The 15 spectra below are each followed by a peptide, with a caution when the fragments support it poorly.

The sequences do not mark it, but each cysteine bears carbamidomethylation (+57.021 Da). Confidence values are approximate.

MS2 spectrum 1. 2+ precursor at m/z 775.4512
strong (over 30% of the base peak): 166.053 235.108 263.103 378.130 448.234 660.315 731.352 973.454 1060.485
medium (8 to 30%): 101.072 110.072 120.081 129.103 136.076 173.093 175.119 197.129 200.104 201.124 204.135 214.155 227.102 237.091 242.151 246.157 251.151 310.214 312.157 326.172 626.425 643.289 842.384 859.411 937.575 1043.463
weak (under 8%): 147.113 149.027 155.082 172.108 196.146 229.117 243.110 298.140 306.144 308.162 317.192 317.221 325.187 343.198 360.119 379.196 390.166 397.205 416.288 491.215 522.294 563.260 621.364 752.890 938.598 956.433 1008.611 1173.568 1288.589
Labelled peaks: 147.11 y1+ +K | 204.14 y2+ +G | 317.22 y3+ +L | 416.29 y4+ +V | 626.43 y6+ +PI | 937.58 y9+ +PVD | 1008.61 y10+ +A | 242.15 b2+ +QL | 343.20 b3+ +T | 129.10 y1-H2O+ | 325.19 b3-H2O+ | 326.17 b3-NH3+ | 397.21 b4-NH3+ | 101.07 a1+ | 214.16 a2+
Peptide candidates:
#1 QLTAQAPVDPIVLGK, strong
Molecular formula: C70H120N18O21
Calculated mass: 1548.8875 Da
Error: +0.2 ppm

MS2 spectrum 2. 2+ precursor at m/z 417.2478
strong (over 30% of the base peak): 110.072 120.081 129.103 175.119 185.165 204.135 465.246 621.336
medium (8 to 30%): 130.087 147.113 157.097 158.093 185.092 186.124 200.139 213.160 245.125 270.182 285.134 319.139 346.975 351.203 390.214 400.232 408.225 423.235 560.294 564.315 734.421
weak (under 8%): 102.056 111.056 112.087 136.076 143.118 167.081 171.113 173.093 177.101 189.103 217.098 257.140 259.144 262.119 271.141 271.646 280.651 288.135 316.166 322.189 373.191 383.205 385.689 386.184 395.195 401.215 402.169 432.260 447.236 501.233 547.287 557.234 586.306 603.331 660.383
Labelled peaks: 147.11 y1+ +K | 204.14 y2+ +G | 351.20 y3+ +F | 408.23 y4+ +G | 465.25 y5+ +G | 564.32 y6+ +V | 621.34 y7+ +G | 734.42 y8+ +L | 213.16 b2+ +VL | 270.18 b3+ +G | 129.10 y1-H2O+ | 130.09 y1-NH3+ | 186.12 y2-H2O+ | 390.21 y4-H2O+ | 547.29 y6-NH3+ | 185.17 a2+ | 143.12 internal LG-CO | 157.10 internal GV | 171.11 internal LG | 262.12 internal GGF | 271.14 internal GVGG | 319.14 internal GGFG | 120.08 Imm-F
Peptide candidates:
#1 VLGVGGFGK, moderate
#2 VIGVGGFGK, very weak
Leucine and isoleucine cannot be told apart here.

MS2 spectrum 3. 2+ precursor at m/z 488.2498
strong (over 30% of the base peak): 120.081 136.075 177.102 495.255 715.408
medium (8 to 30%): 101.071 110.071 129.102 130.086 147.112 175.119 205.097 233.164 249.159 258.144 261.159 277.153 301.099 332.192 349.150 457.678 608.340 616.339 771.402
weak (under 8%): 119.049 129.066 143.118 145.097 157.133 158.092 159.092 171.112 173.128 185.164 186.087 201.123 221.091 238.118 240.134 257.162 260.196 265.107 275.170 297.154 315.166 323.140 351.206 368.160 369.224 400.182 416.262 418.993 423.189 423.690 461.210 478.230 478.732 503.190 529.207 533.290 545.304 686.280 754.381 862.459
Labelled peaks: 147.11 y1+ +K | 275.17 y2+ +Q | 332.19 y3+ +G | 495.26 y4+ +Y | 608.34 y5+ +L | 771.40 y6+ +Y | 205.10 b2+ +GF | 368.16 b3+ +Y | 129.10 y1-H2O+ | 130.09 y1-NH3+ | 257.16 y2-H2O+ | 258.14 y2-NH3+ | 315.17 y3-NH3+ | 478.23 y4-NH3+ | 754.38 y6-NH3+ | 177.10 a2+ | 158.09 internal GQ-CO | 186.09 internal GQ | 221.09 internal YG | 249.16 internal YL-CO | 277.15 internal YL | 349.15 internal YGQ | 101.07 Imm-Q | 120.08 Imm-F | 136.08 Imm-Y
Peptide candidates:
#1 GFYLYGQK, very strong
Molecular formula: C48H66N10O12
Calculated mass: 974.4862 Da
Error: -1.1 ppm

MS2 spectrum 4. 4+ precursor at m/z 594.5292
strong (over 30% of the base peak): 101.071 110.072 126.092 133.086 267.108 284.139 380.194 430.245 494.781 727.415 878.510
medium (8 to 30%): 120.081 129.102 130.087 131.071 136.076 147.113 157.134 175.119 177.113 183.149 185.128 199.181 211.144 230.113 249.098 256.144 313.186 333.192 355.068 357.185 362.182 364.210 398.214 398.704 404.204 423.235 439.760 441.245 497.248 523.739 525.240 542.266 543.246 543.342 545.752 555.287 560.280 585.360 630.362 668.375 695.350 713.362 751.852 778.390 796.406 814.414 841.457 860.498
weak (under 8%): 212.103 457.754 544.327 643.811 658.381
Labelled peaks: 175.12 y1+ +R | 457.75 y7++ | 643.81 y10++ +EQD | 751.85 y12++ +SE | 101.07 Imm-Q | 110.07 Imm-H | 136.08 Imm-Y
Peptide candidates:
#1 VDMDALDLSEEQDVSHRPYR, weak

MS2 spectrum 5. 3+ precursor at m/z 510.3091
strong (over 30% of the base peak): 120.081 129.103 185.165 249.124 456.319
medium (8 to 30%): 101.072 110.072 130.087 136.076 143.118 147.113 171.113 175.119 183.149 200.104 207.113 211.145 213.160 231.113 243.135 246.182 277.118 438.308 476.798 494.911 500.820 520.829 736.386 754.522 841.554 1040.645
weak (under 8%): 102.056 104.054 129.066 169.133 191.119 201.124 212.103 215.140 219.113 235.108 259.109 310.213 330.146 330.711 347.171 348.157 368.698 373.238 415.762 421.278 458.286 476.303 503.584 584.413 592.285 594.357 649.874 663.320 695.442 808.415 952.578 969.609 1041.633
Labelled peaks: 147.11 y1+ +K | 246.18 y2+ +V | 456.32 y4+ +PL | 584.41 y5+ +K | 754.52 y7+ +GL | 841.55 y8+ +S | 421.28 y8++ | 969.61 y9+ +Q | 1040.65 y10+ +A | 520.83 y10++ | 594.36 y11++ +F | 213.16 b2+ +VI | 129.10 y1-H2O+ | 130.09 y1-NH3+ | 438.31 y4-H2O+ | 952.58 y9-NH3+ | 476.30 y9-H2O++ | 476.80 y9-NH3++ | 649.87 y12-H2O++ | 185.17 a2+ | 143.12 internal GL-CO | 171.11 internal GL | 183.15 internal PL-CO | 191.12 internal FA-CO | 200.10 internal AQ | 211.15 internal PL | 215.14 internal IE-CO | 219.11 internal FA | 243.14 internal IE | 249.12 internal EF-CO | 259.11 internal EF-H2O | 277.12 internal EF | 310.21 internal PLV | 330.15 internal EFA-H2O | 347.17 internal FAQ | 348.16 internal EFA | 101.07 Imm-Q | 102.06 Imm-E | 120.08 Imm-F
Peptide candidates:
#1 VIEFAQSGLKPLVK, very strong
Molecular formula: C72H121N17O19
Calculated mass: 1527.9025 Da
Error: +2.0 ppm

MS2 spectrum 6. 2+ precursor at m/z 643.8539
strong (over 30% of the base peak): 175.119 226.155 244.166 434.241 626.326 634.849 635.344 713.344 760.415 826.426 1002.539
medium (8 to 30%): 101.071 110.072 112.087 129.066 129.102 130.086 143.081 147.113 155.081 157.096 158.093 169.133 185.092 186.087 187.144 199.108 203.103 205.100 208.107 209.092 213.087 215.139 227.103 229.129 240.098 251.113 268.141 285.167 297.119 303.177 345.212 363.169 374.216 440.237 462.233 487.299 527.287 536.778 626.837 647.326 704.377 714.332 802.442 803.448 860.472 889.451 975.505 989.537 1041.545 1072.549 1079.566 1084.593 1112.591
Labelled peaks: 175.12 y1+ +R | 374.22 y4+ +GAA | 487.30 y5+ +I | 647.33 y6+ +C | 760.42 y7+ +I | 889.45 y8+ +E | 1002.54 y9+ +L | 285.17 b2+ +QR | 527.29 b4+ +LE | 1041.55 b9+ | 1112.59 b10+ +A | 158.09 y1-NH3+ | 229.13 y2-NH3+ | 268.14 b2-NH3+ | 101.07 a1+ | 1084.59 a10+ | 634.85 parent-H2O++ | 635.34 parent-NH3++ | 112.09 Imm-R-NH3
Peptide candidates:
#1 QRLEICIGAAR, very strong
Molecular formula: C53H95N19O16S
Calculated mass: 1285.6925 Da
Error: +0.6 ppm

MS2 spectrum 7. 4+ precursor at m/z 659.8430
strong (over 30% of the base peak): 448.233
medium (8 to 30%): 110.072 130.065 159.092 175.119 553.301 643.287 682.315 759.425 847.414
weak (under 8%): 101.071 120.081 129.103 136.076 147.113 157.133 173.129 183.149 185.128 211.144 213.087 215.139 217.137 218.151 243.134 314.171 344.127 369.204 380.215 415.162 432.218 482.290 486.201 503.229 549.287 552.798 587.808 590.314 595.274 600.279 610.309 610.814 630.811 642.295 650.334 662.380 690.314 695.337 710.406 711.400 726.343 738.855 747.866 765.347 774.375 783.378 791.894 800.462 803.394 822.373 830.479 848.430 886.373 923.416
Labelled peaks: 147.11 y1+ +K | 218.15 y2+ +A | 549.29 y5+ +TTE | 759.43 y7+ +PL | 380.22 y7++ | 243.13 b2+ +IE | 314.17 b3+ +A | 630.81 b12++ | 747.87 b14++ +FS | 783.38 b15++ +A | 847.41 b16++ +Q | 129.10 y1-H2O+ | 695.34 b13-H2O++ | 738.86 b14-H2O++ | 774.38 b15-H2O++ | 215.14 a2+ | 157.13 internal AI-CO | 183.15 internal PL-CO | 185.13 internal AI | 211.14 internal PL | 101.07 Imm-Q | 110.07 Imm-H | 120.08 Imm-F
Peptide candidates:
#1 IEAVCHAIAAHSFSAQIAPLTTEAK, very strong
Molecular formula: C116H186N32O36S
Calculated mass: 2635.3428 Da
Error: +0.0 ppm

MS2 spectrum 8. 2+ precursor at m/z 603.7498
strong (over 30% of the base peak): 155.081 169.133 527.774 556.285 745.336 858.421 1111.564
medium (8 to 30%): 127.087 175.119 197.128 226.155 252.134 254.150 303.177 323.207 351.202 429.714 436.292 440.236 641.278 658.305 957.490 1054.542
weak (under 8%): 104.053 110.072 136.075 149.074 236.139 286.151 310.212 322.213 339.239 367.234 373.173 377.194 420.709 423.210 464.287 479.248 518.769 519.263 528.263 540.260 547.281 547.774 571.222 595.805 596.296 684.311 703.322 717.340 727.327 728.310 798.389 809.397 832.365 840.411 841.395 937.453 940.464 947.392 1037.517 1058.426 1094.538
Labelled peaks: 175.12 y1+ +R | 377.19 y3+ +MA | 540.26 y4+ +Y | 703.32 y5+ +Y | 832.37 y6+ +E | 947.39 y7+ +D | 1058.43 y8-NH3+ | 104.05 Imm-M | 136.08 Imm-Y
Peptide candidates:
#1 MQDEYYMAR, strong
Molecular formula: C51H75N13O17S2
Calculated mass: 1205.4845 Da
Error: +0.4 ppm

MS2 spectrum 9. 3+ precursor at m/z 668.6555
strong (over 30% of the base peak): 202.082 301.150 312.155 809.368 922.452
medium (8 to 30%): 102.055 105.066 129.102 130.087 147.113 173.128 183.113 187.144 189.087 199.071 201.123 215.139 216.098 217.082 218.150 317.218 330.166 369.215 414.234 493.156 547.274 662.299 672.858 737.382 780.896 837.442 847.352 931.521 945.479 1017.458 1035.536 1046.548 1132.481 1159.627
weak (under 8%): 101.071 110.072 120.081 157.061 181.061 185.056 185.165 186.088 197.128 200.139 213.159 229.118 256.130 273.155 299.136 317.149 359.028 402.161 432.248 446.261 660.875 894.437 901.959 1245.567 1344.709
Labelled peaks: 147.11 y1+ +K | 847.35 y7+ | 1017.46 y9+ +GL | 1132.48 y10+ +D | 1245.57 y11+ +L | 216.10 b2+ +SQ | 317.15 b3+ +T | 129.10 y1-H2O+ | 130.09 y1-NH3+ | 199.07 b2-NH3+ | 299.14 b3-H2O+ | 101.07 Imm-Q | 110.07 Imm-H
Peptide candidates:
#1 SQTIDLTLDGLSCGHCVK, strong
Molecular formula: C82H138N24O30S2
Calculated mass: 2002.9452 Da
Error: -0.3 ppm

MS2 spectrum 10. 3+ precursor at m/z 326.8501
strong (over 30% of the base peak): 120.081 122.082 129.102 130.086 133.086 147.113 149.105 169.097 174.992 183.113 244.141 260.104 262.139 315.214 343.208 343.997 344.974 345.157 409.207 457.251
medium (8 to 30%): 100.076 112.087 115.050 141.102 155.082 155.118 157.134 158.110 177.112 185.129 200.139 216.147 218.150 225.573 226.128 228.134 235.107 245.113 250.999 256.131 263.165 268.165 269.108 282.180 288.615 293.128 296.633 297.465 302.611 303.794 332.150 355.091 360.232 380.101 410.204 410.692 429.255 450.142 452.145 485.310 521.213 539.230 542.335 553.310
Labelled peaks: 147.11 y1+ +K | 262.14 y2+ +D | 409.21 y3+ +F | 244.14 b2+ +RS | 343.21 b3+ +V | 457.25 b4+ +N | 129.10 y1-H2O+ | 130.09 y1-NH3+ | 245.11 y2-NH3+ | 226.13 b2-H2O+ | 553.31 b5-NH3+ | 216.15 a2+ | 315.21 a3+ | 429.26 a4+ | 112.09 Imm-R-NH3 | 120.08 Imm-F
Peptide candidates:
#1 RSVNIFDK, very strong
Molecular formula: C43H71N13O13
Calculated mass: 977.5294 Da
Error: -1.0 ppm

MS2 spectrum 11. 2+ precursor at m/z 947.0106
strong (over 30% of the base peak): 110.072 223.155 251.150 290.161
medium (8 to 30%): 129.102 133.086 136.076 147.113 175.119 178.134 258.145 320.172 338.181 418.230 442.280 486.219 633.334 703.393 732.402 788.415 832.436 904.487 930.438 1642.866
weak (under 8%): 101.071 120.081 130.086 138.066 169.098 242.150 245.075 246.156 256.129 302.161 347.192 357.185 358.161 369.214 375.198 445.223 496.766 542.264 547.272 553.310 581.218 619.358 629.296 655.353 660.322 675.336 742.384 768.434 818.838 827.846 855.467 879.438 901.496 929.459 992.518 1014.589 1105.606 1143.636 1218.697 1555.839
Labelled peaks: 147.11 y1+ +K | 347.19 y3+ +AE | 418.23 y4+ +A | 547.27 y5+ +E | 675.34 y6+ +Q | 788.42 y7+ +L | 901.50 y8+ +L | 1014.59 y9+ +L | 1143.64 y10+ +E | 1555.84 y14+ | 1642.87 y15+ +S | 251.15 b2+ +HI | 338.18 b3+ +S | 619.36 b6+ +PAL | 879.44 b8+ +ME | 992.52 b9+ +L | 496.77 b9++ | 1105.61 b10+ +L | 553.31 b10++ | 1218.70 b11+ +L | 129.10 y1-H2O+ | 130.09 y1-NH3+ | 258.15 y2-H2O+ | 320.17 b3-H2O+ | 223.16 a2+ | 169.10 internal PA | 242.15 internal LQ | 256.13 internal SPA | 369.21 internal ISPA | 542.26 internal PALME | 655.35 internal PALMEL | 101.07 Imm-Q | 110.07 Imm-H
Peptide candidates:
#1 HISPALMELLLQEAAEK, very strong
Molecular formula: C84H141N21O26S
Calculated mass: 1892.0077 Da
Error: -0.6 ppm

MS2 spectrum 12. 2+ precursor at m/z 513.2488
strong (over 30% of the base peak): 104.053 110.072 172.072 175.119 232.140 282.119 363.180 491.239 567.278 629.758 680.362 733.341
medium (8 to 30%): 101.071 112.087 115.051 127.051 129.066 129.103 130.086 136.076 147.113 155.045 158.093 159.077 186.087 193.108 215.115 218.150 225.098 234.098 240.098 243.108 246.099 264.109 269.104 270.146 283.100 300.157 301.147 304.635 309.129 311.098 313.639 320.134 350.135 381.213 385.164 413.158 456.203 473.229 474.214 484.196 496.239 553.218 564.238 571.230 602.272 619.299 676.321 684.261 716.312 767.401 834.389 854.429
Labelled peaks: 147.11 y1+ +K | 218.15 y2+ +A | 381.21 y3+ +Y | 496.24 y4+ +D | 567.28 y5+ +A | 680.36 y6+ +L | 767.40 y7+ +S | 854.43 y8+ +S | 172.07 b2+ +GN | 129.10 y1-H2O+ | 130.09 y1-NH3+ | 155.05 b2-NH3+ | 136.08 Imm-Y
Peptide candidates:
#1 GNSSLADYAK, very strong
Molecular formula: C43H68N12O17
Calculated mass: 1024.4825 Da
Error: +0.5 ppm

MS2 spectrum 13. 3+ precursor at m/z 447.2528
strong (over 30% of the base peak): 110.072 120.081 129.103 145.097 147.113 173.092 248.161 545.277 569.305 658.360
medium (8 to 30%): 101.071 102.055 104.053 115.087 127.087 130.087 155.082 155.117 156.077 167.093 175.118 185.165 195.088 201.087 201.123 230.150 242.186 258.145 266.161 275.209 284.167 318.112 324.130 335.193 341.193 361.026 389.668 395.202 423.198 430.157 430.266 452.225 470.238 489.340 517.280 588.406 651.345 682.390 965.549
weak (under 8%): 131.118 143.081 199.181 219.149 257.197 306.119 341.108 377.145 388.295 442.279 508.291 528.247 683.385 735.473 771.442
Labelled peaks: 147.11 y1+ +K | 284.17 y2+ +H | 341.19 y3+ +G | 470.24 y4+ +E | 569.31 y5+ +V | 682.39 y6+ +I | 545.28 b5+ | 658.36 b6+ +L | 771.44 b7+ +I | 129.10 y1-H2O+ | 130.09 y1-NH3+ | 266.16 y2-H2O+ | 452.23 y4-H2O+ | 528.25 b5-NH3+ | 517.28 a5+ | 306.12 internal EGH-H2O | 318.11 internal GEM | 324.13 internal EGH | 423.20 internal VEGH | 102.06 Imm-E | 104.05 Imm-M | 110.07 Imm-H
Peptide candidates:
#1 KGEMVLIVEGHK, very strong
Molecular formula: C59H102N16O17S
Calculated mass: 1338.7330 Da
Error: +2.7 ppm

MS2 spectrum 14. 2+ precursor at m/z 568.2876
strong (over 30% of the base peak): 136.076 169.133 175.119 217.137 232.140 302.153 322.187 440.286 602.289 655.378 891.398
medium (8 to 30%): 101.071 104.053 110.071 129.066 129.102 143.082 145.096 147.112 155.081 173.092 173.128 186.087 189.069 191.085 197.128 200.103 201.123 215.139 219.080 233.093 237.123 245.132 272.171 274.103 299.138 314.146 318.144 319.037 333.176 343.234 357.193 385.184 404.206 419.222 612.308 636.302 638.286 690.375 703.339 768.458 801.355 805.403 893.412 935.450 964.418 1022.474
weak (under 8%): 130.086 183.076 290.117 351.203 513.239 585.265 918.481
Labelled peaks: 147.11 y1+ +K | 333.18 y3+ +AD | 636.30 y6+ +TMA | 935.45 y9+ +GEL | 1022.47 y10+ +S | 201.12 b2+ +LS | 129.10 y1-H2O+ | 130.09 y1-NH3+ | 173.13 a2+ | 104.05 Imm-M
Peptide candidates:
#1 LSGELTMAADK, strong
Molecular formula: C47H82N12O18S
Calculated mass: 1134.5591 Da
Error: +1.4 ppm

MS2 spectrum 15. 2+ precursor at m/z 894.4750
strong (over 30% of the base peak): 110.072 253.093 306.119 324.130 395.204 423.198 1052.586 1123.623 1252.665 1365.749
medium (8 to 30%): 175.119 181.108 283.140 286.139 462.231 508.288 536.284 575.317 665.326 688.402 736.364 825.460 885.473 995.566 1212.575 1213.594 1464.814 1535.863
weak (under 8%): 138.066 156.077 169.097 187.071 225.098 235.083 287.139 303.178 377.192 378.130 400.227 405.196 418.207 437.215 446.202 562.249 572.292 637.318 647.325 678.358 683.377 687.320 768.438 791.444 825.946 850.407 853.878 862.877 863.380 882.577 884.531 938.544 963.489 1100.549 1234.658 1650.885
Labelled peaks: 175.12 y1+ +R | 462.23 y4+ +GTE | 575.32 y5+ +I | 688.40 y6+ +I | 825.46 y7+ +H | 938.54 y8+ +L | 995.57 y9+ +G | 1052.59 y10+ +G | 1123.62 y11+ +A | 1252.67 y12+ +E | 1365.75 y13+ +L | 683.38 y13++ | 1464.81 y14+ +V | 1535.86 y15+ +A | 768.44 y15++ | 1650.89 y16+ +D | 825.95 y16++ | 253.09 b2+ +HD | 324.13 b3+ +A | 423.20 b4+ +V | 536.28 b5+ +L | 665.33 b6+ +E | 736.36 b7+ +A | 850.41 b9+ +GG | 963.49 b10+ +L | 1100.55 b11+ +H | 287.14 y2-NH3+ | 1234.66 y12-H2O+ | 235.08 b2-H2O+ | 306.12 b3-H2O+ | 225.10 a2+ | 395.20 a4+ | 508.29 a5+ | 885.47 parent-H2O++ | 187.07 internal DA | 286.14 internal DAV | 110.07 Imm-H
Peptide candidates:
#1 HDAVLEAGGLHIIGTER, very strong
Molecular formula: C77H126N24O25
Calculated mass: 1786.9326 Da
Error: +1.6 ppm

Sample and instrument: The proteins were cleaved with trypsin. MS instrument: Q Exactive HF | fragmentation: HCD.